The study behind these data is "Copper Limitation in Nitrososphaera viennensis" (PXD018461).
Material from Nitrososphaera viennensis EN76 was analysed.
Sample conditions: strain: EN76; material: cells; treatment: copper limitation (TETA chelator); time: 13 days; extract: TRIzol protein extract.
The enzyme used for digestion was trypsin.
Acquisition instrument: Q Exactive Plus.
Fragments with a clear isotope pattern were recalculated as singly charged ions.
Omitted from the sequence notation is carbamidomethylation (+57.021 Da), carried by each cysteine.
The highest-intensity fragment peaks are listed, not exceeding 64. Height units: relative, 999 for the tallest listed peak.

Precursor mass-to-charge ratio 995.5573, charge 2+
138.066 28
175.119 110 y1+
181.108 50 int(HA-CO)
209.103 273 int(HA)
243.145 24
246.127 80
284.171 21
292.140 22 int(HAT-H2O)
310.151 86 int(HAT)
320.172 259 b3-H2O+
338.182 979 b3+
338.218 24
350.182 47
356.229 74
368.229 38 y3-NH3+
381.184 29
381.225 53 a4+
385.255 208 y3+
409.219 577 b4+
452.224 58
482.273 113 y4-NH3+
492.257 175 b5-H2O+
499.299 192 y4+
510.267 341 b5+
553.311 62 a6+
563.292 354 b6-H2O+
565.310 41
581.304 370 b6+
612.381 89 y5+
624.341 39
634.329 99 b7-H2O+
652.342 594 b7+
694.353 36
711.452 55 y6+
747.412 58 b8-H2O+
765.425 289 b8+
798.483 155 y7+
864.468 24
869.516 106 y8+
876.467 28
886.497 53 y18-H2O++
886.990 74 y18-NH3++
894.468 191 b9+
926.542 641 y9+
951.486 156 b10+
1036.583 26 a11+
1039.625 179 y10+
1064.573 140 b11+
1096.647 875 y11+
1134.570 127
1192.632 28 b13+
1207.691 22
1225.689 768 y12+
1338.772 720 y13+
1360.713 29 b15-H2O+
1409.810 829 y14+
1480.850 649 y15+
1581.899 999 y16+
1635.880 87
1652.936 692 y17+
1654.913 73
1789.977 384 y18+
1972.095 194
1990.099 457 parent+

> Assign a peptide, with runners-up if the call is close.
1) SLHATAALEGLGASVINPLR (prob. 99%)

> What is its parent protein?
Alpha-aminoadipate lysW ligase LysX (lysX1, A0A060HMP5), residues 71 to 90.

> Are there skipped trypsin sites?
There are none.

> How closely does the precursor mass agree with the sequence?
The calculated m/z is 995.5576, so the error is -0.3 ppm.